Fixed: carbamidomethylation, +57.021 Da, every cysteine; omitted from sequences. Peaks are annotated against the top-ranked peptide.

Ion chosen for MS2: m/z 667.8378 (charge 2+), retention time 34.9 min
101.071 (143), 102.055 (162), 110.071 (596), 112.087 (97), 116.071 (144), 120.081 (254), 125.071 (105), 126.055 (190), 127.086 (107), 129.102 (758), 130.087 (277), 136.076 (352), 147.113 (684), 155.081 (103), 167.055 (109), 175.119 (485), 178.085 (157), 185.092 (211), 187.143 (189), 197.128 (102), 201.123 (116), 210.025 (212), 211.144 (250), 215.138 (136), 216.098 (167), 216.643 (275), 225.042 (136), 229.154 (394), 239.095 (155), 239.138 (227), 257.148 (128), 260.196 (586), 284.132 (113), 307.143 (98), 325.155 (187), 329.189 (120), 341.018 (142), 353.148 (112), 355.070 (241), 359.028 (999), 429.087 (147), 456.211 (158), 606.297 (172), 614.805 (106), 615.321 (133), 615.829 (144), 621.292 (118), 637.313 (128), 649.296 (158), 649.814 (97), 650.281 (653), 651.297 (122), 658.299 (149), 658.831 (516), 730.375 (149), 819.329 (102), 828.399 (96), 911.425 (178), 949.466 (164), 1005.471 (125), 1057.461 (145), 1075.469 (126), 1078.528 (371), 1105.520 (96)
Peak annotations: [(102.055, "imm(E)"), (116.071, "a1"), (129.102, "y1-H2O"), (130.087, "y1-NH3"), (147.113, "y1"), (229.154, "a2"), (239.138, "b2-H2O"), (257.148, "b2"), (260.196, "y2"), (658.831, "precursor-H2O(2+)"), (730.375, "b6"), (949.466, "y8"), (1057.461, "b9-H2O"), (1075.469, "b9"), (1078.528, "y9")]
Top hit: (ac)-TLEESKETDIK
Match confidence: moderate, 70%

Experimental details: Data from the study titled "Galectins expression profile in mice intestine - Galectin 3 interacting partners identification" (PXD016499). The sample derives from Mus musculus. Experimental condition: strain: C57BL/6; material: jejunum enterocytes. Digestion protease: trypsin. Fragmentation | HCD.